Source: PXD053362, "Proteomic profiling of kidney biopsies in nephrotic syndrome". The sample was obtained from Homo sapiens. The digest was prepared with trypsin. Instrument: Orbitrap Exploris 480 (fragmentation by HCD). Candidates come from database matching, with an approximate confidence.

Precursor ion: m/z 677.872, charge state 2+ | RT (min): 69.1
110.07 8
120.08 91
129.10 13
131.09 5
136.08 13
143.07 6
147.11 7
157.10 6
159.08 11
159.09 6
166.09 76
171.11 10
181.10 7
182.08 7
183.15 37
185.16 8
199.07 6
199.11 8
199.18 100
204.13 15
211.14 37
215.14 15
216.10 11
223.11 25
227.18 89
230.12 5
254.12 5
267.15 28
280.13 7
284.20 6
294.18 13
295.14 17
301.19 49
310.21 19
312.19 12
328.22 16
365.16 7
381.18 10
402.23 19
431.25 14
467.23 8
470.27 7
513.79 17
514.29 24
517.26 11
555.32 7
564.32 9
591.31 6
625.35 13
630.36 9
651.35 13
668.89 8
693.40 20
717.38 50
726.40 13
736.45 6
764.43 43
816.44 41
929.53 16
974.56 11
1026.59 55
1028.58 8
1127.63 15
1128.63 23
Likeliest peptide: LLISHEAPLTGGF
Probability correct: 99%
Theoretical neutral mass: 1353.7293 Da
Share of listed intensity explained: 43%
Cleavages seen: 8 of 12
Observed mass: 1353.729 Da
Cleavage: one end was not made by the enzyme
Order taken from the database: I3-E6
Peak labels:
110.07 8 imm(H)
120.08 91 imm(F)
129.10 13 unassigned
131.09 5 unassigned
136.08 13 unassigned
143.07 6 unassigned
147.11 7 unassigned
157.10 6 unassigned
159.08 11 unassigned
159.09 6 unassigned
166.09 76 y1
171.11 10 unassigned
181.10 7 unassigned
182.08 7 unassigned
183.15 37 unassigned
185.16 8 unassigned
199.07 6 unassigned
199.11 8 unassigned
199.18 100 a2
204.13 15 unassigned
211.14 37 unassigned
215.14 15 unassigned
216.10 11 internal-TGG
223.11 25 y2
227.18 89 b2
230.12 5 unassigned
254.12 5 unassigned
267.15 28 unassigned
280.13 7 y3
284.20 6 unassigned
294.18 13 internal-PLT-H2O
295.14 17 unassigned
301.19 49 unassigned
310.21 19 unassigned
312.19 12 internal-PLT
328.22 16 unassigned
365.16 7 unassigned
381.18 10 y4
402.23 19 unassigned
431.25 14 b8++
467.23 8 internal-ISHE
470.27 7 unassigned
513.79 17 unassigned
514.29 24 unassigned
517.26 11 unassigned
555.32 7 unassigned
564.32 9 unassigned
591.31 6 y6
625.35 13 unassigned
630.36 9 unassigned
651.35 13 unassigned
668.89 8 unassigned
693.40 20 b6
717.38 50 unassigned
726.40 13 unassigned
736.45 6 unassigned
764.43 43 b7
816.44 41 unassigned
929.53 16 unassigned
974.56 11 b9
1026.59 55 unassigned
1028.58 8 unassigned
1127.63 15 unassigned
1128.63 23 unassigned